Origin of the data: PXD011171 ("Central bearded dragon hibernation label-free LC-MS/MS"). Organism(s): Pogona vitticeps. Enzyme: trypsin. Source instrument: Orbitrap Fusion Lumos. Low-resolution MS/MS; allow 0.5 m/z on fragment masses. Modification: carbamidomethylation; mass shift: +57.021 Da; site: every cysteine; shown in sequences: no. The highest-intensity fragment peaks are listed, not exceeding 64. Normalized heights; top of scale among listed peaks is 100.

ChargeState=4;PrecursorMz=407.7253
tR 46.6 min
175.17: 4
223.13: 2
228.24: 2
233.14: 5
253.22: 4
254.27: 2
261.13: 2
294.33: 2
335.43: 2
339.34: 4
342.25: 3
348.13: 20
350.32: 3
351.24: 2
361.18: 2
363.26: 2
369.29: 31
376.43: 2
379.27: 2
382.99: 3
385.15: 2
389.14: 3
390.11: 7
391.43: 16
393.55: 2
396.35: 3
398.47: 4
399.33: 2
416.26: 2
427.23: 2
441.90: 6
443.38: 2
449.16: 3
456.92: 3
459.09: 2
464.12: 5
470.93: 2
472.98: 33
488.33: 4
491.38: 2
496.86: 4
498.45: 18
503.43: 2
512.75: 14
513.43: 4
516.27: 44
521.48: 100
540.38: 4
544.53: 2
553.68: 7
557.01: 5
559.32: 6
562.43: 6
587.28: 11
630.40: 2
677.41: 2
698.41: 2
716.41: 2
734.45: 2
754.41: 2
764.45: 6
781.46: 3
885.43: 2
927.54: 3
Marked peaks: {"175.17": "y1", "781.46": "y6", "391.43": "y6++", "472.98": "y7++", "521.48": "y8++", "557.01": "y9++", "369.29": "b3", "516.27": "b4", "587.28": "b5", "540.38": "y4-NH3", "677.41": "y5-NH3", "764.45": "y6-NH3", "927.54": "y7-NH3", "559.32": "a5", "348.13": "y8+++ or y5++", "512.75": "y8-NH3++ or y8-H2O++"}
First choice: RPDFAPYSHLRIR
Estimated confidence: very high
Mods: none
Formula: C74H114N24O18
Precursor mass error: -1.3 ppm
Intensity explained: 67%
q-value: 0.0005
Protein match: Cytochrome c oxidase subunit 6A2, mitochondrial (COX6A2, A0A6J0UQL2)
Precursor neutral mass: 1626.872 Da
Order not shown by the fragments: R1-D3, S8-I12